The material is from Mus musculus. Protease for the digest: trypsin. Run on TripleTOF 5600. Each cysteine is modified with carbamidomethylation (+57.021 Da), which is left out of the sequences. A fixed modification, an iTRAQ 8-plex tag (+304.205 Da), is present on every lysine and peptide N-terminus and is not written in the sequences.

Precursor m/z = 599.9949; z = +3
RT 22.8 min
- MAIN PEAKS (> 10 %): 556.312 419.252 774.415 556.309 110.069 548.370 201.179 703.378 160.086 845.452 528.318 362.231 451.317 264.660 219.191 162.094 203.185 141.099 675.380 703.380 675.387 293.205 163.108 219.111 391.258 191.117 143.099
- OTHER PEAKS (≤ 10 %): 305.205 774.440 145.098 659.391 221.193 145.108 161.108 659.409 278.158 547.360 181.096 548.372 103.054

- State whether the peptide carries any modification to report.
  No modification to report.

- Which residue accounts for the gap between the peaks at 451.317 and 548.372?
  With a residue mass of 97.053, proline (P) matches the gap of 97.055.

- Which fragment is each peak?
  y(1)+ +K (451.32), y(2)+ +P (548.37), b(1)+ +G (362.23), b(2)+ +G (419.25), b(3)+ +H (556.31), b(4)+ +F (703.38), b(5)+ +A (774.42), b(6)+ +A (845.45), y(3)-H2O+ (659.39), a(2)+ (391.26), a(3)+ (528.32), a(4)+ (675.39), int FA-CO (191.12), int FA (219.11), imm(H) (110.07)

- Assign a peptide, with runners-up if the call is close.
  1) GGHFAAFEEPK 0.99

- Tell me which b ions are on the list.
  b1, b2, b3, b4, b5 and b6.

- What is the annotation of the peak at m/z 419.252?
  m/z 419.252 is due to b(2)+, that is, the first 2 residues (GG), charge 1+.

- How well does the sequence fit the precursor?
  The m/z calculates to 599.9963, so the error is -2.3 ppm.